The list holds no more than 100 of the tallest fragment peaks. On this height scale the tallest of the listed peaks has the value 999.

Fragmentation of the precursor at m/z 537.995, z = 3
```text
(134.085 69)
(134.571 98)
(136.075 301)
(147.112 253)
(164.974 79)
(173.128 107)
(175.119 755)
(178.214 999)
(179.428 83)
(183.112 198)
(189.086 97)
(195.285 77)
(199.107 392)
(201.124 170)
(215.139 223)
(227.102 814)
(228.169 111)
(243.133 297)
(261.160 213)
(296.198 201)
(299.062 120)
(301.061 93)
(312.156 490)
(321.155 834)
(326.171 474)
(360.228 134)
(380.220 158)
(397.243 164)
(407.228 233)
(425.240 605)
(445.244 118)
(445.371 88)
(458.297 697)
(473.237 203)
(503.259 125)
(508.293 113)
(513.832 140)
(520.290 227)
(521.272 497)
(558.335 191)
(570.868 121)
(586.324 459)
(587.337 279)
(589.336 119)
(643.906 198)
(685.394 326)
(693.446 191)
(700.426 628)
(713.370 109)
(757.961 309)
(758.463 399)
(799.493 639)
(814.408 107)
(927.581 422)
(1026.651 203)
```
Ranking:
#1 PEVFLVKVLEPTLK, almost certain
Formula: C78H130N16O20
Theoretical neutral mass: 1610.9647 Da
Matched intensity: 52%
Bonds covered: 11 of 13
Source protein: Vitamin D-binding protein (GC, F6WR51)
Residues: 373-386
Precursor neutral mass: 1610.963 Da
Termini: one end was not made by the enzyme
Order not shown by the fragments: P11-L13
Annotated peaks:
147.112 y1
199.107 a2
215.139 int TL
227.102 b2
228.169 int VK
243.133 int LE
261.160 int FL
326.171 b3
360.228 int VFL
445.244 a4
458.297 y4
473.237 b4
513.832 y9++
586.324 b5
587.337 y5
643.906 y11++
685.394 b6
693.446 y12++
700.426 y6
757.961 y13++
758.463 y13++ iso1
799.493 y7
927.581 y8
1026.651 y9

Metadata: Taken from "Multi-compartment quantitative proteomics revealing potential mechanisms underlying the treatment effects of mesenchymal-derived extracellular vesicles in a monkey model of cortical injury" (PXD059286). The sample was obtained from Macaca mulatta. Conditions of this sample: material: depleted plasma; health: cortical injury of primary motor cortex; time: 14 days after injury (before second infusion). Proteolytic enzyme: trypsin. Fragment spectra were generated by HCD and measured on Orbitrap Fusion Lumos.